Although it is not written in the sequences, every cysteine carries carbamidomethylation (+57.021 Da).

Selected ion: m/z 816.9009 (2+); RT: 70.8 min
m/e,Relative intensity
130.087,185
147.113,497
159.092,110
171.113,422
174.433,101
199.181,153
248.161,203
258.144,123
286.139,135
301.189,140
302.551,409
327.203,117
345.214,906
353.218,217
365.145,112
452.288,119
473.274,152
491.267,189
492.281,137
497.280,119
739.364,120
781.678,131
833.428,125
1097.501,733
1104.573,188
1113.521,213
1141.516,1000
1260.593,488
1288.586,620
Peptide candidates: {"RQGPWNWSEFPTK": "highly likely"}
Modified residues: none; Monoisotopic mass: 1631.7845 Da; Precursor error: +1.7 ppm; Intensity explained: 56%; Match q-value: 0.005; From protein: Alpha-1,4 glucan phosphorylase (KK1_015613, A0A151SZD7); Species: Cajanus cajan; Stretches of unproven order: R1-N6, W7-E9
Peak assignments: 130.087 [y1-NH3] | 147.113 [y1] | 159.092 [imm. W] | 248.161 [y2] | 327.203 [y3-H2O] | 345.214 [y3] | 492.281 [y4] | 739.364 [b6] | 1113.521 [a9] | 1141.516 [b9] | 1260.593 [a10] | 1288.586 [b10]

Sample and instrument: The sample was sourced from Cajanus cajan. The sample: material: leaf. Protein cleavage by trypsin. Tandem mass spectra were obtained on Q Exactive HF.